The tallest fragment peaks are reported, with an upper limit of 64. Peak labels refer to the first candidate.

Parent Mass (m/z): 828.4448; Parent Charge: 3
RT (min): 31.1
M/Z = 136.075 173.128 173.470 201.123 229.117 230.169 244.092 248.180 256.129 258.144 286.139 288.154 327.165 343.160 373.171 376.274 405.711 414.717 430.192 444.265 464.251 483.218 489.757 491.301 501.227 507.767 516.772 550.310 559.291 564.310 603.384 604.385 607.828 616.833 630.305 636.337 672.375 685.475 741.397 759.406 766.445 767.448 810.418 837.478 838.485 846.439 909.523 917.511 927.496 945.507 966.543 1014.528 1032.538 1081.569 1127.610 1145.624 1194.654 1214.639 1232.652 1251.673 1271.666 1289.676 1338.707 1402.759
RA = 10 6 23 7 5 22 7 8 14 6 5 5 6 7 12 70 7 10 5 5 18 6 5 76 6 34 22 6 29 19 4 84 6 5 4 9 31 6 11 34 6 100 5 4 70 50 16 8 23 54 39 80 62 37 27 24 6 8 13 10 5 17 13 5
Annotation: y4 767.448; y3 604.385; b8-18 1014.528; y2 491.301; y5 838.485; y1 376.274; b8 1032.538; b7 945.507; b6 846.439; y7 966.543; y8 1081.569; b5 759.406; b4 672.375; b3 559.291; b9-18 1127.610; b9 1145.624; b7-18 927.496; whole tag 230.169; b11 1289.676; y6 909.523; y11 1338.707; b10 1232.652; int(SGLD) 373.171; b5-18 741.397; immonium Y 136.075; y10 1251.673; a7 917.511; b10-18 1214.639; int(IS) 201.123; int(GLDG) 343.160; int(DGA) 244.092; y9 1194.654; int(IS-28) 173.128; int(ISG) 258.144; b11-18 1271.666; b2 444.265; b12 1402.759; int(GLD) 286.139; int(ISS) 288.154; int(DI) 229.117
Candidate: (tmt)-VDDISSVSISGLDGAAYIDK(tmt) [very high, 99%]
Calculated monoisotopic mass: 2482.3208 Da | Precursor error: -3.3 ppm | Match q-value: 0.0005 | Protein: Glucose-6-phosphate 1-epimerase (CTHT_0058850, G0SCY8) | Measured neutral mass: 2482.313 Da | Residues the ladder does not order: V1-D2

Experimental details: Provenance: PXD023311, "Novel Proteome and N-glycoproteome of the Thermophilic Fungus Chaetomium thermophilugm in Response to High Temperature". Species: Thermochaetoides thermophila. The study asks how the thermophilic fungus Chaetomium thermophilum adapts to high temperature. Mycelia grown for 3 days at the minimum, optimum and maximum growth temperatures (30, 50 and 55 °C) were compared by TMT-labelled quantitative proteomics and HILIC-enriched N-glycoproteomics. Conditions of this sample: strain: CGMCC 3.17990; material: mycelium; medium: CCM medium; time: 3 days growth; temperature: 30, 50 and 55 °C mixed in one TMT set; fraction: 16. Enzyme used for proteolysis: trypsin. Mass spectrometer Q Exactive Plus, fragmentation HCD.